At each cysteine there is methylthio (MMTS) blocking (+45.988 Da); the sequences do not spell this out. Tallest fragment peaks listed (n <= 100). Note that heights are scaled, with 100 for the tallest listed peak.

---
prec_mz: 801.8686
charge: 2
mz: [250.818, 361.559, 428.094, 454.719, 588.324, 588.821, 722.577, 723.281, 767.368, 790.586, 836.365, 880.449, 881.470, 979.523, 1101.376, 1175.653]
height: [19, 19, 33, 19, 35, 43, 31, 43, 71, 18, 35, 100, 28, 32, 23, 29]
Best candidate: YCDPVVLTYQAER
Confidence in the match: probable, 90%
Formula: C70H107N17O22S2
Monoisotopic mass: 1601.7218 Da
Precursor error: +0.5 ppm
Explained intensity: 73%
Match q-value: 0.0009
Measured neutral mass: 1601.723 Da
Order not fixed by the main ion series: Y1-D3, P4-V5, T8-R13
What each peak is: b3+ at 428.094, y10++ at 588.324, y10++ isotope at 588.821, b6+ at 723.281, y6+ at 767.368, b7+ at 836.365, y7+ at 880.449, y8+ at 979.523, y10+ at 1175.653

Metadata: Biological source: Homo sapiens. The sample: strain: HEK293T; material: whole-cell lysate; extract: none (whole-cell digest); pool: Control-PEROXO and HA-PEROXO cells combined, high pH fractionated. The protease here was trypsin. Spectra from Q Exactive HF-X.